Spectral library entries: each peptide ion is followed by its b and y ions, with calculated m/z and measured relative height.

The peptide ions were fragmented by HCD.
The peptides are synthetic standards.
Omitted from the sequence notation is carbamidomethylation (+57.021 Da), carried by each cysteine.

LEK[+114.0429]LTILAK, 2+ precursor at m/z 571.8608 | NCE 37
147.113 / 91.02 y1; 218.150 / 100.00 y2; 243.134 / 36.01 b2; 331.234 / 62.01 y3
444.318 / 37.99 y4; 450.797 / 18.01 y7++; 485.272 / 56.01 b3; 545.366 / 83.01 y5
598.356 / 16.00 b4; 658.450 / 100.00 y6; 699.404 / 29.00 b5; 812.488 / 25.00 b6
900.588 / 64.99 y7; 1029.630 / 28.00 y8

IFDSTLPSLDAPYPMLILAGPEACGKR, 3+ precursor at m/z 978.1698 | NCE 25
261.160 / 2.47 b2; 376.187 / 3.70 b3; 463.219 / 1.23 b4; 564.266 / 9.88 b5
677.350 / 13.57 b6; 756.905 / 1.23 y14++; 817.398 / 2.47 y7; 874.420 / 4.94 y8
886.963 / 6.17 y16++; 922.482 / 7.41 y17++; 945.457 / 3.70 y9; 979.995 / 6.17 y18++
1036.537 / 1.23 y19++; 1058.541 / 2.47 y10; 1080.053 / 2.47 y20++; 1128.579 / 100.00 y21++
1185.121 / 7.41 y22++; 1235.645 / 2.47 y23++; 1336.675 / 2.47 y25++; 1512.802 / 1.23 y14

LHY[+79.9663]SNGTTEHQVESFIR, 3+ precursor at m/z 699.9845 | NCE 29
175.119 / 13.64 y1; 251.150 / 42.06 b2; 494.180 / 12.50 b3; 508.270 / 22.72 y8++
522.303 / 6.82 y4; 610.740 / 10.23 b10++; 623.315 / 3.41 y10++; 651.346 / 21.59 y5
674.770 / 25.00 b11++; 702.349 / 12.50 y12++; 750.414 / 35.24 y6; 802.887 / 22.72 y14++
878.473 / 35.24 y7; 924.402 / 100.00 y15++; 1015.532 / 6.82 y8; 1083.414 / 5.68 b9

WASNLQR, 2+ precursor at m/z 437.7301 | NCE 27
175.119 / 8.00 y1; 258.124 / 15.00 b2; 303.178 / 6.00 y2; 345.156 / 2.00 b3
416.262 / 6.00 y3; 530.305 / 18.01 y4; 617.337 / 100.00 y5; 688.374 / 81.01 y6

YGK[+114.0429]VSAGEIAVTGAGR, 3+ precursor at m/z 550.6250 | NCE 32
175.119 / 5.00 y1; 221.092 / 1.00 b2; 231.127 / 3.00 y5++; 232.140 / 3.00 y2
280.661 / 2.00 y6++; 303.178 / 5.00 y3; 360.199 / 52.00 y4; 453.719 / 10.00 b8++
461.247 / 100.00 y5; 463.230 / 10.00 b3; 510.261 / 5.00 b9++; 545.780 / 2.00 b10++
560.315 / 79.98 y6; 562.298 / 11.00 b4; 631.352 / 85.99 y7; 649.330 / 4.00 b5
720.367 / 8.00 b6; 744.436 / 11.00 y8; 777.389 / 7.00 b7; 906.432 / 62.01 b8
930.500 / 2.00 y10; 1019.516 / 7.00 b9; 1088.569 / 1.00 y12; 1090.553 / 11.00 b10

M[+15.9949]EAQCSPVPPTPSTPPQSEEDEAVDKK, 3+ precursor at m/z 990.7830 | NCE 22
275.208 / 6.00 y2; 277.085 / 6.00 b2; 348.122 / 6.00 b3; 390.235 / 3.00 y3
476.181 / 8.00 b4; 575.267 / 2.00 y10++; 636.212 / 7.00 b5; 723.244 / 9.00 b6
736.349 / 54.00 y13++; 786.873 / 4.00 y14++; 878.915 / 28.00 y16++; 919.365 / 54.00 b8
933.452 / 2.00 y8; 977.966 / 4.00 y18++; 1026.492 / 100.00 y19++; 1124.553 / 14.00 y21++
1149.527 / 2.00 y10; 1168.069 / 7.00 y22++; 1214.518 / 10.00 b11; 1248.084 / 7.00 y23++
1312.113 / 4.00 y24++; 1347.632 / 2.00 y25++; 1471.691 / 5.00 y13; 1499.651 / 9.00 b14

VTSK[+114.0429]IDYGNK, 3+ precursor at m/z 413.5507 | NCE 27
147.113 / 12.00 y1; 201.123 / 38.99 b2; 241.124 / 4.00 y4++; 261.156 / 12.00 y2
265.650 / 4.00 b4++; 298.637 / 2.00 y5++; 318.177 / 46.00 y3; 355.179 / 1.00 y6++
476.248 / 20.00 y7++; 481.241 / 83.98 y4; 519.764 / 38.99 y8++; 530.293 / 9.00 b4
546.770 / 2.00 b9++; 570.288 / 29.00 y9++; 596.267 / 100.00 y5; 643.377 / 3.00 b5
709.352 / 75.98 y6; 758.404 / 3.00 b6; 951.489 / 8.00 y7; 1038.521 / 2.00 y8

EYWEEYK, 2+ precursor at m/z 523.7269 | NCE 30
147.113 / 24.00 y1; 293.113 / 8.00 b2; 310.176 / 58.01 y2; 377.674 / 18.01 y5++
439.219 / 32.01 y3; 459.206 / 3.00 y6++; 479.193 / 1.00 b3; 568.261 / 87.01 y4
608.235 / 4.00 b4; 754.341 / 100.00 y5; 917.404 / 8.00 y6

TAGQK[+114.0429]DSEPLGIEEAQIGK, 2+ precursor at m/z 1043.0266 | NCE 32
147.113 / 5.00 y1; 173.092 / 14.00 b2; 204.134 / 27.00 y2; 230.114 / 4.00 b3
317.218 / 25.00 y3; 358.172 / 20.00 b4; 445.277 / 14.00 y4; 516.314 / 22.00 y5
571.278 / 6.00 b10++; 599.789 / 3.00 b11++; 600.310 / 15.00 b5; 645.357 / 17.00 y6
715.337 / 9.00 b6; 774.399 / 32.01 y7; 785.373 / 4.00 b14++; 802.369 / 4.00 b7
864.444 / 5.00 y15++; 887.483 / 6.00 y8; 928.473 / 2.00 y16++; 931.412 / 22.00 b8
944.505 / 33.01 y9; 956.984 / 4.00 y17++; 1028.464 / 2.00 b9; 1057.589 / 7.00 y10
1141.548 / 8.00 b10; 1154.642 / 100.00 y11; 1198.570 / 4.00 b11; 1283.684 / 8.00 y12
1311.654 / 6.00 b12; 1370.716 / 18.99 y13; 1485.743 / 20.00 y14; 1640.776 / 2.00 b15
1727.881 / 4.00 y15